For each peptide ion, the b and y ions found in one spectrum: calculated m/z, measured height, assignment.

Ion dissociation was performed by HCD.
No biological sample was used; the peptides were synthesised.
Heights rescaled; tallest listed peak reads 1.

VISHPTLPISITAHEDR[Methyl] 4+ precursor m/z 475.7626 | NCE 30
189.135 ... 0.25 (y1)
213.160 ... 0.13 (b2)
285.635 ... 0.40 (y4++)
304.162 ... 0.21 (y2)
318.179 ... 0.09 (b6++)
321.154 ... 0.09 (y5++)
371.678 ... 0.41 (y6++)
384.872 ... 0.40 (y10+++)
423.248 ... 0.03 (b8++)
428.220 ... 0.20 (y7++)
433.204 ... 0.25 (y3)
437.251 ... 0.17 (b4)
471.736 ... 1.00 (y8++)
488.600 ... 0.05 (y13+++)
528.278 ... 0.35 (y9++)
534.286 ... 0.11 (y14+++)
570.263 ... 0.59 (y4)
576.804 ... 0.96 (y10++)
600.992 ... 0.12 (y16+++)
633.346 ... 0.18 (y11++)
635.351 ... 0.25 (b6)
641.300 ... 0.48 (y5)
732.396 ... 0.52 (y13++)
742.348 ... 1.00 (y6)
748.435 ... 0.46 (b7)
855.432 ... 0.21 (y7)
856.454 ... 0.05 (b16++)
942.464 ... 0.70 (y8)
1055.548 ... 0.12 (y9)
1152.601 ... 0.49 (y10)

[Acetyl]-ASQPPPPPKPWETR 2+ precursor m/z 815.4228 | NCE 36
175.119 ... 0.13 (y1)
201.087 ... 0.20 (b2)
276.167 ... 0.25 (y2)
329.146 ... 0.27 (b3)
426.198 ... 0.09 (b4)
457.248 ... 0.13 (y7++)
505.775 ... 0.93 (y8++)
554.301 ... 0.65 (y9++)
602.827 ... 0.62 (y10++)
651.354 ... 0.17 (y11++)
688.341 ... 0.47 (y5)
816.436 ... 0.10 (y6)
913.489 ... 0.40 (y7)
1010.542 ... 0.69 (y8)
1107.595 ... 1.00 (y9)
1204.647 ... 0.91 (y10)
1301.700 ... 0.57 (y11)

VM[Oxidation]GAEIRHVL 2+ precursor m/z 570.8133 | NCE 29
132.102 ... 0.05 (y1)
231.170 ... 0.10 (y2)
247.111 ... 0.32 (b2)
304.133 ... 0.11 (b3)
368.229 ... 0.06 (y3)
375.170 ... 0.06 (b4)
419.251 ... 0.01 (y7++)
447.761 ... 0.10 (y8++)
455.732 ... 0.53 (b8++)
504.212 ... 0.04 (b5)
505.266 ... 0.45 (b9++)
521.279 ... 0.74 (y9++)
524.330 ... 0.13 (y4)
637.414 ... 0.17 (y5)
766.457 ... 0.17 (y6)
773.397 ... 0.05 (b7)
837.494 ... 0.09 (y7)
894.516 ... 1.00 (y8)
910.456 ... 0.16 (b8)
1041.551 ... 0.05 (y9)

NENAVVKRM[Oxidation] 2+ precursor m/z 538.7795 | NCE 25
166.053 ... 0.84 (y1)
244.093 ... 0.60 (b2)
322.154 ... 0.27 (y2)
358.136 ... 0.29 (b3)
417.237 ... 1.00 (y7++)
429.173 ... 0.50 (b4)
450.249 ... 0.36 (y3)
456.257 ... 0.29 (b8++)
481.758 ... 0.53 (y8++)
528.241 ... 0.30 (b5)
549.318 ... 0.68 (y4)
627.310 ... 0.16 (b6)
648.386 ... 0.67 (y5)
719.423 ... 0.58 (y6)
833.466 ... 0.78 (y7)

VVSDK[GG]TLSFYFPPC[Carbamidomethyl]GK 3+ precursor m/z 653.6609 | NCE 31
147.113 ... 0.04 (y1)
199.144 ... 0.18 (b2)
204.134 ... 0.04 (y2)
279.639 ... 0.10 (y5++)
353.173 ... 0.02 (y6++)
364.165 ... 0.02 (y3)
461.218 ... 0.18 (y4)
546.290 ... 0.10 (b9++)
558.270 ... 1.00 (y5)
643.341 ... 0.01 (b5)
705.339 ... 0.27 (y6)
744.389 ... 0.03 (b6)
779.890 ... 0.02 (y12++)
857.473 ... 0.03 (b7)
868.402 ... 0.11 (y7)
880.919 ... 0.02 (y14++)
930.453 ... 0.03 (y15++)
944.505 ... 0.04 (b8)
1015.471 ... 0.06 (y8)
1091.573 ... 0.08 (b9)
1102.503 ... 0.09 (y9)
1215.587 ... 0.03 (y10)
1254.636 ... 0.02 (b10)
1316.634 ... 0.03 (y11)

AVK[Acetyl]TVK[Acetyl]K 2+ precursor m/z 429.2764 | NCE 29
147.113 ... 0.09 (y1)
171.113 ... 0.23 (b2)
317.218 ... 0.36 (y2)
341.218 ... 0.13 (b3)
344.224 ... 0.32 (y5++)
393.758 ... 0.14 (y6++)
416.287 ... 0.18 (y3)
442.266 ... 0.02 (b4)
517.334 ... 0.54 (y4)
541.334 ... 0.08 (b5)
687.440 ... 1.00 (y5)
786.508 ... 0.04 (y6)

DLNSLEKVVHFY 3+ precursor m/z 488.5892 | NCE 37
182.081 ... 0.41 (y1)
229.118 ... 0.40 (b2)
283.142 ... 0.06 (y4++)
329.150 ... 1.00 (y2)
343.161 ... 0.06 (b3)
396.724 ... 0.12 (y6++)
430.193 ... 0.09 (b4)
461.245 ... 0.04 (y7++)
466.208 ... 0.95 (y3)
517.787 ... 0.10 (y8++)
561.303 ... 0.23 (y9++)
565.277 ... 0.33 (y4)
618.325 ... 0.20 (y10++)
664.345 ... 0.34 (y5)
792.440 ... 0.31 (y6)
921.483 ... 0.36 (y7)
1034.567 ... 0.09 (y8)

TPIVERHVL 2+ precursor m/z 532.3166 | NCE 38
132.102 ... 0.02 (y1)
199.108 ... 0.19 (b2)
231.170 ... 0.04 (y2)
312.192 ... 0.08 (b3)
368.229 ... 0.06 (y3)
376.724 ... 0.03 (y6++)
411.260 ... 0.03 (b4)
417.235 ... 0.04 (b7++)
433.266 ... 0.03 (y7++)
466.769 ... 0.01 (b8++)
481.793 ... 0.18 (y8++)
524.330 ... 0.12 (y4)
653.373 ... 0.32 (y5)
696.404 ... 0.09 (b6)
752.441 ... 1.00 (y6)
833.463 ... 0.10 (b7)
865.525 ... 0.60 (y7)
962.578 ... 0.10 (y8)